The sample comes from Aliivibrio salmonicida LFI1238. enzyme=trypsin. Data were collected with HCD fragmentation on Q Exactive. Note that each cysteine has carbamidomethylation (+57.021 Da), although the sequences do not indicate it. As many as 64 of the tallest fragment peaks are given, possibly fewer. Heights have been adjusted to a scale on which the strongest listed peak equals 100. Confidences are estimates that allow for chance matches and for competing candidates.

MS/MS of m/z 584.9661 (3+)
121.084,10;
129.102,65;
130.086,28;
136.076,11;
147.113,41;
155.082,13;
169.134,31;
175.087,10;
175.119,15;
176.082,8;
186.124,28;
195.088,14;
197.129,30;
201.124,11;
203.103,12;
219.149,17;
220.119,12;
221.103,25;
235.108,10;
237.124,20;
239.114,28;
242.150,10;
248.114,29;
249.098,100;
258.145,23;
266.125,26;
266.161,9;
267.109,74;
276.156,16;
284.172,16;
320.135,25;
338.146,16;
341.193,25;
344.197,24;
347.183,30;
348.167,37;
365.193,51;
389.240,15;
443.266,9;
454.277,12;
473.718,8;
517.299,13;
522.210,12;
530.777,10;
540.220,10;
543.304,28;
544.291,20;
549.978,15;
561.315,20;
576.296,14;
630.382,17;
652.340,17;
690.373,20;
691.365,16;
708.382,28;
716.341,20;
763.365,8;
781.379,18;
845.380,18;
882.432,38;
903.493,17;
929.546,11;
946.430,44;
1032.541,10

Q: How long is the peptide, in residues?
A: Length: 15 residues.

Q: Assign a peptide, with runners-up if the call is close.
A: QHVPVFVTEDM(ox)IGHK [0.99]

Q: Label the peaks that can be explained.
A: {"147.11": "y1 +K", "284.17": "y2 +H", "341.19": "y3 +G", "454.28": "y4 +I", "716.34": "y6 +DM(ox)", "845.38": "y7 +E", "946.43": "y8 +T", "473.72": "y8^2+", "266.13": "b2 +QH", "365.19": "b3 +V", "561.32": "b5 +PV", "708.38": "b6 +F", "129.10": "y1-18", "130.09": "y1-17", "266.16": "y2-18", "652.34": "y6-64", "781.38": "y7-64", "882.43": "y8-64", "248.11": "b2-18", "249.10": "b2-17", "347.18": "b3-18", "348.17": "b3-17", "543.30": "b5-18", "544.29": "b5-17", "690.37": "b6-18", "169.13": "internal VP-28", "195.09": "internal GH", "197.13": "internal VP", "201.12": "internal VT", "344.20": "internal PVF", "443.27": "internal VPVF"}

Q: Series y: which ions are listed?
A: y1, y2, y3, y4, y6, y7 and y8.

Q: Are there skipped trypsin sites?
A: None.

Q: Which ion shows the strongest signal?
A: m/z 249.098, ion b2-17, the first 2 residues (QH), charge 1+ after loss of ammonia.

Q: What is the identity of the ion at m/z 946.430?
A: The signal at m/z 946.430 is annotated y8: the last 8 residues (TEDMIGHK), charge 1+.